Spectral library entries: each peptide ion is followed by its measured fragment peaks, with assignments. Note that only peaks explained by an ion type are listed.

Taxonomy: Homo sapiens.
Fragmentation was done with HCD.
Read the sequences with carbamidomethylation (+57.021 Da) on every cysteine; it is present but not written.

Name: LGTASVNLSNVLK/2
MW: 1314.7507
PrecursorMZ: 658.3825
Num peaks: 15
129.103 7 y(1)-H2O
130.088 7 y(1)-NH3
147.114 14 y(1)
171.114 18 b(2)
254.151 31 b(3)-H2O
260.199 12 y(2)
272.162 30 b(3)
325.189 12 b(4)-H2O
473.310 15 y(4)
560.346 37 y(5)
673.427 14 y(6)
787.478 70 y(7)
886.541 41 y(8)
973.575 100 y(9)
1044.608 34 y(10)
Certainty: 99%